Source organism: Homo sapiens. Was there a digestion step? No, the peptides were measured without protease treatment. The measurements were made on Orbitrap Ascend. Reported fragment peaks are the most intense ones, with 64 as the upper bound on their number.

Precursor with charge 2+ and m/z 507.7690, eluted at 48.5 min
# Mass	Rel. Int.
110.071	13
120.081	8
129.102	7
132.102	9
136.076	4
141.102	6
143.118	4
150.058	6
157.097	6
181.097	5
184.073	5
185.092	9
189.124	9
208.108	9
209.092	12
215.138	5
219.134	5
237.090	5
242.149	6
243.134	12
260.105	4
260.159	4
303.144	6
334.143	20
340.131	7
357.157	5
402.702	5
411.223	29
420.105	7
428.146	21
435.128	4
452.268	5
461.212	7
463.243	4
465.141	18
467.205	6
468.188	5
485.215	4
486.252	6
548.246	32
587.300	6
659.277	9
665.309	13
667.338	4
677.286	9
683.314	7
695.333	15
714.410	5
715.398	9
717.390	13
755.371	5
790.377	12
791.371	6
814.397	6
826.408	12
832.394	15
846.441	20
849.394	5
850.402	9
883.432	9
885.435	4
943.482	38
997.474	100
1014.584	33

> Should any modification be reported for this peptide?
No modification to report.

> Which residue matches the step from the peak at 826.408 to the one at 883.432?
The observed gap, 57.024, agrees with the residue mass of glycine (G), 57.021.

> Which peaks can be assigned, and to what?
132.102	y1
189.124	y2
260.159	y3
486.252	y5
587.300	y6
715.398	y7
846.441	y8
943.482	y9
755.371	b7
826.408	b8
883.432	b9
242.149	y3-H2O
463.243	y9-H2O++
141.102	a2

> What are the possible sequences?
APMKTPEAGL
Estimated probability: 0.99
Probable second peptide in the scan: QPLESGTHF (2+), giving y2 303.144, y4 461.212, y5 548.246, y6 677.286, b8 850.402